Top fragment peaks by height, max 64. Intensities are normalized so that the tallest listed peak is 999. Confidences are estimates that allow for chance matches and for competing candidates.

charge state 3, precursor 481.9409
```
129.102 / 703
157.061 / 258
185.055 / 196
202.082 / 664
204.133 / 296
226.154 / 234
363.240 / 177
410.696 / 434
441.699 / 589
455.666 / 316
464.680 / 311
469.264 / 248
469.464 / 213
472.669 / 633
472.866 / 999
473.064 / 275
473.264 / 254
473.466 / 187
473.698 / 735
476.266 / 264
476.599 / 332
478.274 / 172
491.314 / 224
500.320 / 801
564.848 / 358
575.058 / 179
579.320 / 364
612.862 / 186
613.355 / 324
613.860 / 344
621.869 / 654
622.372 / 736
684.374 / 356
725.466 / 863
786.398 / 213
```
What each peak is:
mz,ion
204.133,y2+
500.320,y5+
725.466,y7+
363.240,y7++
491.314,y9++
564.848,y10++
621.869,y11++
202.082,b2+
129.102,y1-H2O+
613.355,y11-NH3++
185.055,b2-NH3+
476.266,parent-NH3+++
476.599,parent-NH3+++ M+1
613.860,y11-NH3++ M+1
622.372,y11++ M+1
ID: SNNFQKPKPAKGK
Confidence: 0.99
Modified residues: none
Cleavages seen: 6 of 12
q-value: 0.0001
Observed mass: 1442.801 Da
Stretches of unproven order: S1-N2, Q5-K6, P7-K8, P9-K11, G12-K13

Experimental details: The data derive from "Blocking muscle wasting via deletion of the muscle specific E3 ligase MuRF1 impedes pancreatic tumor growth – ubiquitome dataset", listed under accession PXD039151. Derived from Mus musculus. The study asks whether the muscle-specific E3 ubiquitin ligase MuRF1 is required for muscle wasting caused by pancreatic cancer. Wild-type and MuRF1 knockout mice received orthotopic KPC pancreatic tumor cells or saline (sham), and tibialis anterior muscles were collected over tumor progression. This dataset covers the ubiquitinome, measured on pooled muscle samples per group. The sample: material: tibialis anterior muscle (pooled); extract: diGly (K-ε-GG) ubiquitin remnant peptide enrichment. The proteins underwent trypsin digestion. Fragmentation was carried out by HCD, with Orbitrap Fusion Lumos as the instrument.